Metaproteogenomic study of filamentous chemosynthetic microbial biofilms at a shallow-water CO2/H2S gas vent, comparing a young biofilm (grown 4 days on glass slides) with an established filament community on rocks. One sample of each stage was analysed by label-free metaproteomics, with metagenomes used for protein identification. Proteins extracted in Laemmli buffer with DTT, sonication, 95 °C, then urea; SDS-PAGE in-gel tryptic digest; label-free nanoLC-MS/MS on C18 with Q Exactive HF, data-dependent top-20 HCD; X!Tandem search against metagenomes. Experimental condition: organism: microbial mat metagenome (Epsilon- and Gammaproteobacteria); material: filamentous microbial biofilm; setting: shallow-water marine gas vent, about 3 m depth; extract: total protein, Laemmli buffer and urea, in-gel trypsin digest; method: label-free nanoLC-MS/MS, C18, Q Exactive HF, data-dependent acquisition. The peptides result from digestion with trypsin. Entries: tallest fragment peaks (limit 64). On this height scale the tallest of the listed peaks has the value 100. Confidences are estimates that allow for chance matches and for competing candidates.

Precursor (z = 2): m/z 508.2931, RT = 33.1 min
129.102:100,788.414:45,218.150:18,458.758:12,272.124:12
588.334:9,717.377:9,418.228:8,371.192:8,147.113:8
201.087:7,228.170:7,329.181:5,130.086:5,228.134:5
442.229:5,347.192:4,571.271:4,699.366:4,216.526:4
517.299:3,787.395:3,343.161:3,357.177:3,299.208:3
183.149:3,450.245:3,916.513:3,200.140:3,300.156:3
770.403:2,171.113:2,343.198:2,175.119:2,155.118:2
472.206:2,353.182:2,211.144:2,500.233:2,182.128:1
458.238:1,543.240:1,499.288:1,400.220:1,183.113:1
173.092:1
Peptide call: VKAEAVAEAK
Posterior probability: 99%
Molecular formula: C44H78N12O15
Calculated monoisotopic mass: 1014.5710 Da
Matched intensity: 86%
Bonds covered: 9 of 9
Order taken from the database: none
Fragment matches: 129.102 -> y1-H2O, 130.086 -> y1-NH3, 147.113 -> y1, 171.113 -> internal AV, 173.092 -> internal AE-CO, 200.140 -> y2-H2O, 201.087 -> internal AE, 211.144 -> b2-NH3, 218.150 -> y2, 228.170 -> b2, 272.124 -> internal AEA, 299.208 -> b3, 300.156 -> internal EAV, 329.181 -> y3-H2O, 347.192 -> y3, 371.192 -> internal AEAV, 400.220 -> y4-H2O, 418.228 -> y4, 450.245 -> y9-NH3++, 458.758 -> y9++, 499.288 -> b5, 517.299 -> y5, 588.334 -> y6, 699.366 -> y7-H2O, 717.377 -> y7, 770.403 -> y8-H2O, 788.414 -> y8, 916.513 -> y9